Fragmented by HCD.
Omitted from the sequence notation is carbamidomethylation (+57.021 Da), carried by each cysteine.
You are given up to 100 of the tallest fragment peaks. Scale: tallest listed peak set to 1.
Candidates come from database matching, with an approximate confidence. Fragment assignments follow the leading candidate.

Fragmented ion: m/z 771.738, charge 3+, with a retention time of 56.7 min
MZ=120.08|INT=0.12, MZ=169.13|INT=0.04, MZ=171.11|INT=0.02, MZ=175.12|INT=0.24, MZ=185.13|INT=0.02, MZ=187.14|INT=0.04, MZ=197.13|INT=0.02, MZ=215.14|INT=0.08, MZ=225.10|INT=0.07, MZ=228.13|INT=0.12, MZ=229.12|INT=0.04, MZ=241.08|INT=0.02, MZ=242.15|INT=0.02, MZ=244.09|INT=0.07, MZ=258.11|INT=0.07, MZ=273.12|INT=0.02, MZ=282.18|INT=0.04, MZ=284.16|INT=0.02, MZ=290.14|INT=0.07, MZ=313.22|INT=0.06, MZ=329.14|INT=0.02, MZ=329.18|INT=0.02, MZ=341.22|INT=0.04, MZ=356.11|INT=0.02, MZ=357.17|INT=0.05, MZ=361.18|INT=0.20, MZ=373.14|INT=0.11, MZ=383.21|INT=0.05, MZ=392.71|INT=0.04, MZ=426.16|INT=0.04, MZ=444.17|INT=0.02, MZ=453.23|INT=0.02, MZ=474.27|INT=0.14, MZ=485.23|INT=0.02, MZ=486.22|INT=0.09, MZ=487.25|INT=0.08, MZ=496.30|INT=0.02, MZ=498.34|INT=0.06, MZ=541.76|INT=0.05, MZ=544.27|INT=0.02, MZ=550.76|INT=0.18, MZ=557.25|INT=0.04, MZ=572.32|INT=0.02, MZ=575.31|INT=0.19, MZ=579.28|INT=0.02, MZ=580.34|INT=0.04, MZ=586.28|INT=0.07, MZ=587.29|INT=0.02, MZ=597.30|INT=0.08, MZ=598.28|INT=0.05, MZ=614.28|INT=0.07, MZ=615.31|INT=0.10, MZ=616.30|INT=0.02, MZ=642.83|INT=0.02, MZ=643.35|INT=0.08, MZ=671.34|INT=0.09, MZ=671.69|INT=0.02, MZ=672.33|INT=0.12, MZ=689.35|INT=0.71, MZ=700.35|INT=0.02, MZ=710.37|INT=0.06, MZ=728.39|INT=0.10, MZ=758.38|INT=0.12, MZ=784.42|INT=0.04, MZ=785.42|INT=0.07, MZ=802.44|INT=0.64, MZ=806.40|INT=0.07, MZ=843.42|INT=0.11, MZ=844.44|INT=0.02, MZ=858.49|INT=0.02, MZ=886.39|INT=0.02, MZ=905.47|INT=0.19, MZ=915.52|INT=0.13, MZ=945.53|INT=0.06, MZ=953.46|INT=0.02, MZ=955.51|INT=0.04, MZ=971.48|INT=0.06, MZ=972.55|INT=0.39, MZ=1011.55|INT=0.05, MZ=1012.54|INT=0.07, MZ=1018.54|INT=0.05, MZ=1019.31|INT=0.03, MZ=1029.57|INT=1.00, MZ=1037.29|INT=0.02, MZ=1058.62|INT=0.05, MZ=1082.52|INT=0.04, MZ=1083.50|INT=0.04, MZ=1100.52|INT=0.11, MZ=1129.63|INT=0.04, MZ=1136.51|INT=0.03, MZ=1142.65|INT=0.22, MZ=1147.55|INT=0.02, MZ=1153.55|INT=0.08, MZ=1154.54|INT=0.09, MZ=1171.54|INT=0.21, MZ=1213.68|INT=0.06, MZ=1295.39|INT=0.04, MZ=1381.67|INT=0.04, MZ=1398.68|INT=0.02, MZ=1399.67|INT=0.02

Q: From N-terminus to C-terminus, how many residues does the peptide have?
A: A total of 23 residues.

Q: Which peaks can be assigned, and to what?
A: y10 (1029.57) | y6 (689.35) | y7 (802.44) | y9 (972.55) | y1 (175.12) | y11 (1142.65) | b12 (1171.54) | y3 (361.18) | y5 (575.31) | y18-NH3 2+ (905.47) | y4 (474.27) | y8 (915.52) | internal-LN (228.13) | y6-NH3 (672.33) | b11 (1100.52) | internal-DQE (373.14) | b9 (843.42) | b7 (615.31) | b8 (728.39) | y6-H2O (671.34) | internal-LDQE (486.22) | b5 (487.25) | b2 (215.14) | b12-H2O (1153.55) | b7-H2O (597.30) | internal-DQ (244.09) | y10-NH3 (1012.54) | y2 (290.14) | internal-QE (258.11) | b8-H2O (710.37) | y12 (1213.68) | b10 (971.48) | y10-H2O (1011.55) | b7-NH3 (598.28) | internal-LDQ (357.17) | b11-H2O (1082.52) | y7-H2O (784.42) | a2 (187.14) | y9-NH3 (955.51) | y7-H2O 2+ (392.71) | internal-LD (229.12) | b11-NH3 (1083.50) | b15-NH3 (1381.67) | internal-LLN (341.22) | b2-H2O (197.13) | internal-GAL (242.15) | internal-LG (171.11) | b15 13C (1399.67) | b15 (1398.68) | y2-NH3 (273.12) | internal-LNT (329.18) | b3-H2O (284.16) | b10-H2O (953.46) | internal-QEA (329.14) | b6 (544.27) | internal-DQEA (444.17) | internal-AL (185.13)

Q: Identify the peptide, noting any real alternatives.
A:
* LTSGQGALDQEALGGLLNTLADR (0.99)

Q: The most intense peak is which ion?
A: m/z 1029.57 is labelled y10, which refers to the last 10 residues (GGLLNTLADR), charge 1+.

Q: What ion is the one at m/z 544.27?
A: The m/z 544.27 peak is b6, meaning the first 6 residues (LTSGQG), charge 1+.

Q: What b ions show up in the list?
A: b2, b5, b6, b7, b8, b9, b10, b11, b12 and b15.